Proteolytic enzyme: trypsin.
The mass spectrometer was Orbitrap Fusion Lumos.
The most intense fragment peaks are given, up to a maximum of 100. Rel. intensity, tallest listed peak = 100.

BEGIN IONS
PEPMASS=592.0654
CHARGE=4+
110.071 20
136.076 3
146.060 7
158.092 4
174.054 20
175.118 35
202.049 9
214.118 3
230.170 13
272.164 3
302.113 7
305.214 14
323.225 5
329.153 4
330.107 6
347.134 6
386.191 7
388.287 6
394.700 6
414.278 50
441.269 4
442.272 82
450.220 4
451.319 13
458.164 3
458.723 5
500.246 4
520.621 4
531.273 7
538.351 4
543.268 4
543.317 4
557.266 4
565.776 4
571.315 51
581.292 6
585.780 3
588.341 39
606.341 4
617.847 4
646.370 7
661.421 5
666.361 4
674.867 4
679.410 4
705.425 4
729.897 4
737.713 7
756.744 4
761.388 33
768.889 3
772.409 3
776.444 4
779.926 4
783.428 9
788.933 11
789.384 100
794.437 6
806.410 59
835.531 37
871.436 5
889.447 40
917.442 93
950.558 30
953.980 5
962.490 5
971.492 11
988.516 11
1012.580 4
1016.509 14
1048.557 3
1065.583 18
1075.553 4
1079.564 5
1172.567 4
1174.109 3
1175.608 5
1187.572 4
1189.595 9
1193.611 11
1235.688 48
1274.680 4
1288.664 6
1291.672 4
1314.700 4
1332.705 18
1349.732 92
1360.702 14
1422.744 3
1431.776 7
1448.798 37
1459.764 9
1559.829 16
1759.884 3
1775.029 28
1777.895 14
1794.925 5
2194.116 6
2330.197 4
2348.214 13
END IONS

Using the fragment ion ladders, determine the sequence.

The neutral mass of the precursor (m/z 592.0654, 4+) is 2364.232 Da.

y ions in order from the C-terminus, measured from water plus a proton (19.018):
y1 175.118: +156.100 = R
y ion 835.531: +660.413 = an unresolved gap
y ion 950.558: +115.027 = D
y ion 1065.583: +115.025 = D
y ion 1235.688: +170.105 = possibly A + V, or G + L/I
y ion 1349.732: +114.044 = N
y ion 1448.798: +99.066 = V
y ion 1794.925: +346.127 = an unresolved gap
Spacing between the final y ion and MH+: 570.31 = possibly E + H, after taking off the terminal +304.21

b series (read from the N-terminus; start 1.007, a proton):
b1 442.272: +441.265 = H with the terminal +304.21
b2 571.315: +129.043 = E
b ion 789.384: +218.069 = possibly A + M(+15.99), or M + S
b ion 917.442: +128.058 = Q
b ion 1016.509: +99.067 = V
b ion 1187.572: +171.063 = possibly G + N

Joining the ladders at b 1187.572 and y 1235.688: 57.01 = G
Joining the ladders at b 1187.572 and y 1065.583: 113.09 = L/I

Together the steps give [+304.2071]-HE[gap 218.069]QVNGLDD[gap 660.413]R, with each open stretch written as its mass. L is written for L/I.

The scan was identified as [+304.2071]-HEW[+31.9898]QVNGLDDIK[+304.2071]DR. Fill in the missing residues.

The gap of 218.069 is W[+31.9898], calculated 218.069.
The gap of 660.413 is IK[+304.2071]D, calculated 660.413.
Peptide mass: 2364.232 Da (calculated).

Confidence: fairly high, 90%
Peak identities: 110.071 immonium H | 158.092 y1-NH3 | 175.118 y1 | 214.118 int. VN | 305.214 tag ion | 347.134 int. W[+31.9898]Q | 386.191 b3-H2O^2 | 414.278 a1 | 442.272 b1 | 450.220 b4-H2O^2 | 500.246 b5-NH3^2 | 543.317 a2 | 557.266 b6-NH3^2 | 565.776 b6^2 | 571.315 b2 | 585.780 b7-NH3^2 | 661.421 int. DIK[+304.2071] | 666.361 y9-H2O^2 | 705.425 y3-NH3 | 761.388 a3 | 776.444 int. DDIK[+304.2071] | 779.926 y11-H2O^2 | 788.933 y11^2 | 789.384 b3 | 835.531 y4 | 889.447 y12-NH3^2 | 917.442 b4 | 950.558 y5 | 953.980 y13-NH3^2 | 962.490 y13^2 | 988.516 a5 | 1016.509 b5 | 1048.557 y6-NH3 | 1065.583 y6 | 1187.572 b7 | 1235.688 y8 | 1332.705 y9-NH3 | 1349.732 y9 | 1431.776 y10-NH3 | 1448.798 y10 | 1559.829 y11-NH3 | 1777.895 y12-NH3 | 1794.925 y12